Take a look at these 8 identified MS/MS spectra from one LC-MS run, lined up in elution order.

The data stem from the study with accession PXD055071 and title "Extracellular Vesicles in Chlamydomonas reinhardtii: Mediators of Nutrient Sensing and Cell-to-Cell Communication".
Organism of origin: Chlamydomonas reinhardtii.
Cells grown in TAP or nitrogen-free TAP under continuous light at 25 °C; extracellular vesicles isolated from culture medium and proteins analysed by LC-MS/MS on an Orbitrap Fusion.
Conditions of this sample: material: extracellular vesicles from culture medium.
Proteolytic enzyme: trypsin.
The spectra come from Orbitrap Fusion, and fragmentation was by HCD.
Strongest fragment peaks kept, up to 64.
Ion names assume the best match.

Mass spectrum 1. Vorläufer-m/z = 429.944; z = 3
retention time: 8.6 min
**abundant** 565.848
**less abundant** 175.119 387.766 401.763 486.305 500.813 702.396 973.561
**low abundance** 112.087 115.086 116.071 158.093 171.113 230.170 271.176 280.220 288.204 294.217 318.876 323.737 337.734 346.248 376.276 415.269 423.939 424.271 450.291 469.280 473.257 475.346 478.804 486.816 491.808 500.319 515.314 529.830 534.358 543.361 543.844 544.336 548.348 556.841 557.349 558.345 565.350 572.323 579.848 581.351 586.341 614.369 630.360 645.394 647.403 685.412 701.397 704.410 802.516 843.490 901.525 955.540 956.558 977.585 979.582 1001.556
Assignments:
y1 +R: 175.119
y2 +L: 288.204
y4 +PT: 486.305
y5 +Q: 614.369
y6 +S: 701.397
b1^2 +(tmt)-K(tmt): 294.217
b2^2 +S: 337.734
b3 +Q: 802.516
b3^2: 401.763
b4^2 +P: 450.291
b5^2 +T: 500.813
b6^2 +L: 557.349
y1-NH3: 158.093
y2-NH3: 271.176
y4-NH3: 469.280
b5-H2O^2: 491.808
b6-H2O^2: 548.348
p-H2O^3: 423.939
p-NH3^3: 424.271
imm. R-NH3: 112.087
intact tag: 230.170
First choice: (tmt)-K(tmt)SQPTLR (99%)
Chemical formula: C51[13C]8H104N14[15N]2O15

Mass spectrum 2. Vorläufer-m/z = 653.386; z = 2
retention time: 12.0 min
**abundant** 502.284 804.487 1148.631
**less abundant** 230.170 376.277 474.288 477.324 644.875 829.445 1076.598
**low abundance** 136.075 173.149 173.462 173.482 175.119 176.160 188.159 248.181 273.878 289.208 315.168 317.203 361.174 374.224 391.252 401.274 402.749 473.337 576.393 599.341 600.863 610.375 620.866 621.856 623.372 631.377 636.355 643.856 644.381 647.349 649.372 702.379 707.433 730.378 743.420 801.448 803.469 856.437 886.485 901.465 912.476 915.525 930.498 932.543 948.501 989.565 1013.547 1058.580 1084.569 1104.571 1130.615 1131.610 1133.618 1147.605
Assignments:
y1 +K(tmt): 376.277
y2 +T: 477.324
y3 +V: 576.393
y4 +M: 707.433
y5 +P: 804.487
y5^2: 402.749
y6 +Q: 932.543
y7 +G: 989.565
b1 +(tmt)-S: 317.203
b2 +G: 374.224
b3 +Q: 502.284
b4 +P: 599.341
b5 +M: 730.378
b6 +V: 829.445
b7 +T: 930.498
y6-NH3: 915.525
b7-H2O: 912.476
a1: 289.208
a3: 474.288
a5: 702.379
a6: 801.448
p-H2O^2: 644.381
p-NH3^2: 644.875
intact tag: 230.170
First choice: (tmt)-SGQPMVTK(tmt) (99%)
Chemical formula: C51[13C]8H102N12[15N]2O16S

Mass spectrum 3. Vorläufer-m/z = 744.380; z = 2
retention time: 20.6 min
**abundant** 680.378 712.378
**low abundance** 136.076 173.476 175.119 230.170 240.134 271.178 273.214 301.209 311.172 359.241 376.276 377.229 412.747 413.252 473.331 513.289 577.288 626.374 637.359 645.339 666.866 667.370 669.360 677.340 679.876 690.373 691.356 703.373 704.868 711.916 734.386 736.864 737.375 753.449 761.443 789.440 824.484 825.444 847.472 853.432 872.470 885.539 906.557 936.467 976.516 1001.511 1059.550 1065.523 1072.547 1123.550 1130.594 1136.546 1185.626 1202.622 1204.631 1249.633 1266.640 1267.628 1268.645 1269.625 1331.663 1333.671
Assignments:
y1 +R: 175.119
y3 +AL: 359.241
b1 +(tmt)-A: 301.209
b3 +M(ox)E: 577.288
b4 +L: 690.373
b5 +Y: 853.432
y2-NH3: 271.178
y6-CH4SO: 734.386
y7-CH4SO: 847.472
y8-CH4SO: 976.516
y9-CH4SO: 1123.550
b3-CH4SO: 513.289
b4-CH4SO: 626.374
b5-CH4SO: 789.440
b6-CH4SO: 936.467
b7-CH4SO: 1065.523
b9-CH4SO: 1249.633
a1: 273.214
a5: 825.444
p-CH4SO^2: 712.378
imm. Y: 136.076
intact tag: 230.170
First choice: (tmt)-AM(ox)ELYM(ox)EALR (90%)
Chemical formula: C61[13C]4H107N14[15N]O20S2

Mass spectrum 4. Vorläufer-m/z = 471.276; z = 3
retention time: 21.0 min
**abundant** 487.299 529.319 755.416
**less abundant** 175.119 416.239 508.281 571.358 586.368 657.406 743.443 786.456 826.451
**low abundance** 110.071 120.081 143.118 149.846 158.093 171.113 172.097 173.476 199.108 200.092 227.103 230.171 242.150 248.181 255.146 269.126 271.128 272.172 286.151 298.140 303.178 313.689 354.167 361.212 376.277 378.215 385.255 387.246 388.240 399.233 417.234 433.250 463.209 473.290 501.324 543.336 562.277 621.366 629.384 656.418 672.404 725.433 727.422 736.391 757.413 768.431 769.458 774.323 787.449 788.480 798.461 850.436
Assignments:
y1 +R: 175.119
y2 +Q: 303.178
y4 +AL: 487.299
y5 +V: 586.368
y6 +A: 657.406
y7 +E: 786.456
b2 +(tmt)-GE: 416.239
b3 +L: 529.319
b5 +PE: 755.416
b6 +A: 826.451
y1-NH3: 158.093
y2-NH3: 286.151
y3-NH3: 399.233
y7-H2O: 768.431
y8-H2O^2: 433.250
a2: 388.240
a3: 501.324
a5: 727.422
a6: 798.461
internal-AV-CO: 143.118
internal-AV: 171.113
internal-PE-CO: 199.108
internal-PE: 227.103
internal-LQ: 242.150
internal-PEA: 298.140
intact tag: 230.171
First choice: (tmt)-GELPEAVALQR (99%)
Chemical formula: C59[13C]4H107N16[15N]O19

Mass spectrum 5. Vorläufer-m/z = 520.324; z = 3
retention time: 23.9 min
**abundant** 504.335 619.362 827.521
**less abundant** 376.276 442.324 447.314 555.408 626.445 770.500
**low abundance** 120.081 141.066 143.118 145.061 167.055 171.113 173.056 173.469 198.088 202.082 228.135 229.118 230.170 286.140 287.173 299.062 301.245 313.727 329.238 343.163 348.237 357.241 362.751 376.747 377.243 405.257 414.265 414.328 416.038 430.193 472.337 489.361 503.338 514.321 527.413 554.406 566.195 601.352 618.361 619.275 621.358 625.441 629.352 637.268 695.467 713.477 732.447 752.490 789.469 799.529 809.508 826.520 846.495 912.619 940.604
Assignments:
y1 +K(tmt): 376.276
y2 +A: 447.314
y3 +G: 504.335
y4 +D: 619.362
y5 +I: 732.447
y6 +G: 789.469
y7 +G: 846.495
b1 +(tmt)-V: 329.238
b2 +L: 442.324
b3 +I: 555.408
b4 +A: 626.445
b5 +S: 713.477
b6 +G: 770.500
b7 +G: 827.521
b8 +I: 940.604
y4-H2O: 601.352
b5-H2O: 695.467
b6-H2O: 752.490
b7-H2O: 809.508
a1: 301.245
a2: 414.328
a3: 527.413
a7: 799.529
p-H2O^3: 514.321
internal-GI-CO: 143.118
internal-SG: 145.061
internal-GI: 171.113
internal-DG: 173.056
internal-SGG: 202.082
internal-GGI: 228.135
internal-ID: 229.118
internal-GID: 286.140
internal-GGID: 343.163
intact tag: 230.170
First choice: (tmt)-VLIASGGIDGAK(tmt) (99%)
Chemical formula: C64[13C]8H125N15[15N]2O20

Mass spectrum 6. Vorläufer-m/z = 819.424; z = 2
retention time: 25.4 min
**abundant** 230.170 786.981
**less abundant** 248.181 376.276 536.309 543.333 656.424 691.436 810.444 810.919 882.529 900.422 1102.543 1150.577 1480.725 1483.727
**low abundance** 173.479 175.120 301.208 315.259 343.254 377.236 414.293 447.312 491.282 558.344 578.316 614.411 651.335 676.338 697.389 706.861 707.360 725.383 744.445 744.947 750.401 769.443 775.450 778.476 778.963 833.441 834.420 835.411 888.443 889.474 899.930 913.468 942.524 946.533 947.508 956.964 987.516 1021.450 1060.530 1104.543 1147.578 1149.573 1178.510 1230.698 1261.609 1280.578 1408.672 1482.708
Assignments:
y1 +K(tmt): 376.276
y2 +C(cam): 536.309
y3 +D: 651.335
y4 +V: 750.401
y5 +Y: 913.468
y6 +F: 1060.530
y7 +S: 1147.578
y8 +N: 1261.609
b1 +(tmt)-F: 377.236
b2 +N: 491.282
b3 +S: 578.316
b4 +F: 725.383
b5 +Y: 888.443
b6 +V: 987.516
b7 +D: 1102.543
a4: 697.389
p-NH3^2: 810.919
intact tag: 230.170
First choice: (tmt)-FNSFYVDC(cam)K(tmt) (99%)
Chemical formula: C70[13C]8H114N14[15N]2O20S

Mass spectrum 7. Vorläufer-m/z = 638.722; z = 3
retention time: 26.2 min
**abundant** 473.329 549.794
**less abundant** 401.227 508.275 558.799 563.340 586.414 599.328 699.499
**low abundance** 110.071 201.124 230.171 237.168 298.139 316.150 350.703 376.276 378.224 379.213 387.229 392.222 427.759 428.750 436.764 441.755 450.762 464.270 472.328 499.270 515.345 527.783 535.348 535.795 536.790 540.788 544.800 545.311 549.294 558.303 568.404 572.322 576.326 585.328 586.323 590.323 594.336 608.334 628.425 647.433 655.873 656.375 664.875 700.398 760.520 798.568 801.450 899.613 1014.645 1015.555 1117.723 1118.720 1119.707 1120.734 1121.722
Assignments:
y1 +K(tmt): 376.276
y2 +P: 473.329
y2^2: 237.168
y3 +L: 586.414
y4 +L: 699.499
y5 +V: 798.568
y6 +T: 899.613
y7 +D: 1014.645
b2 +(tmt)-AY: 464.270
b3 +V: 563.340
b4 +H: 700.398
b4^2: 350.703
b5 +T: 801.450
b5^2: 401.227
b6^2 +V: 450.762
b7^2 +D: 508.275
b8^2 +T: 558.799
b9^2 +V: 608.334
b10^2 +L: 664.875
y3-H2O: 568.404
b5-H2O^2: 392.222
b6-H2O^2: 441.755
b7-H2O^2: 499.270
b8-H2O^2: 549.794
b9-H2O^2: 599.328
b10-H2O^2: 655.873
a3: 535.348
internal-TV: 201.124
internal-TVD-H2O: 298.139
internal-TVD: 316.150
imm. H: 110.071
intact tag: 230.171
b10-H2O^2 13C: 656.375
First choice: (tmt)-AYVHTVDTVLLPK(tmt) (99%)
Chemical formula: C84[13C]8H150N18[15N]2O23

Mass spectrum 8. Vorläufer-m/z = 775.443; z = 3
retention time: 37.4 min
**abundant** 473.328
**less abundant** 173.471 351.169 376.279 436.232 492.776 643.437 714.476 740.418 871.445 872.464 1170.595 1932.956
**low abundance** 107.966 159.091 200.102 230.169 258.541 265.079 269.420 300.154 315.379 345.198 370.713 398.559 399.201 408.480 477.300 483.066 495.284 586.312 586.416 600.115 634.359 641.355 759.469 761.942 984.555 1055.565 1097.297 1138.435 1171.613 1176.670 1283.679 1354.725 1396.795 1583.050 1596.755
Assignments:
y1 +K(tmt): 376.279
y2 +P: 473.328
y3 +L: 586.416
y4 +G: 643.437
y5 +A: 714.476
b1 +(tmt)-D: 345.198
b5: 641.355
b6 +V: 740.418
b7 +M: 871.445
b8 +L: 984.555
b9 +A: 1055.565
b10 +D: 1170.595
b11 +L: 1283.679
b12 +A: 1354.725
internal-AQ: 200.102
internal-LAD: 300.154
internal-AQQA: 399.201
intact tag: 230.169
First choice: (tmt)-DPGAAVMLADLAQQAGLPK(tmt) (99%)
Chemical formula: C97[13C]8H176N24[15N]2O30S